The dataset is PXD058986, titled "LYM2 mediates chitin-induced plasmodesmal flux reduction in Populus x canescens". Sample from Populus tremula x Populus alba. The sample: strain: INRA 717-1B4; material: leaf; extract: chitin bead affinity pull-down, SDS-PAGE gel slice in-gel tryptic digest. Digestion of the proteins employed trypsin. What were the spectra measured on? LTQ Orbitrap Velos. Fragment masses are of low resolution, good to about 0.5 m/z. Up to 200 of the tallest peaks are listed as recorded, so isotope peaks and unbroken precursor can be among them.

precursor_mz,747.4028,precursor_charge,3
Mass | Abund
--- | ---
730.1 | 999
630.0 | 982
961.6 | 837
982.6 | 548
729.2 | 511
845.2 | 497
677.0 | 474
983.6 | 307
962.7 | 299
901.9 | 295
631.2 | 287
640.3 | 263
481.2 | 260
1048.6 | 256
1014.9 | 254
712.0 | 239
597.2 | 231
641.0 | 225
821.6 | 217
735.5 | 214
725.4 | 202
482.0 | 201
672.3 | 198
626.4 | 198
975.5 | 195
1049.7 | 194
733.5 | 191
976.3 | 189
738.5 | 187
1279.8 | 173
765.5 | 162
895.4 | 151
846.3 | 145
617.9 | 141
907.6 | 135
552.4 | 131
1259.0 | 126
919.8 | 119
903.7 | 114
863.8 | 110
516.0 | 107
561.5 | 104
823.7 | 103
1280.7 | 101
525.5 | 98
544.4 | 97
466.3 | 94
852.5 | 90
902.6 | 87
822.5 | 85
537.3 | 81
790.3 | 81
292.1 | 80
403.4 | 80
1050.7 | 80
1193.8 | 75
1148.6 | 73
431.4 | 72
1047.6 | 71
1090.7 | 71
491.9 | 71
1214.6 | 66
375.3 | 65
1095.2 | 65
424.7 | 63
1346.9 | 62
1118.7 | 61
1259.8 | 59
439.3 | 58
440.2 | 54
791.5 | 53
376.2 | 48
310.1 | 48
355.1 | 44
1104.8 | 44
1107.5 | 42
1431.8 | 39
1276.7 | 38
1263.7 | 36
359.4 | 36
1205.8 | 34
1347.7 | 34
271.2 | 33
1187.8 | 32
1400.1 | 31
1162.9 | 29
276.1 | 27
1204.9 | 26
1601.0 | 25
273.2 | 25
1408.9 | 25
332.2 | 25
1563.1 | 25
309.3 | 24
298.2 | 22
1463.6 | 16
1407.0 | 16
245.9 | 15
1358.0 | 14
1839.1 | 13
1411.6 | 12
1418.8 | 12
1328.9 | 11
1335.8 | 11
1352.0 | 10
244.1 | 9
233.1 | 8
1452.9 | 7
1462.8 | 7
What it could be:
1. SGFFISK[Carbamidomethyl]ASPLSPVDLATFAK, likely
Observed mass: 2239.187 Da
Ion assignments: 630.0 (y12++); 961.6 (y9); 982.6 (b9); 845.2 (y16++); 983.6 (b9 M+1); 962.7 (y9 M+1); 901.9 (y17++); 640.3 (b12++); 1048.6 (y10 or y19++); 597.2 (b11++); 975.5 (y18++); 738.5 (b14++); 1279.8 (b12); 765.5 (y7); 895.4 (b8); 552.4 (b5); 1259.0 (y12); 516.0 (y10-H2O++); 1280.7 (b12 M+1); 466.3 (y4); 852.5 (b16++); 537.3 (y5); 292.1 (b3); 1047.6 (b20++); 491.9 (b9++); 439.3 (b4)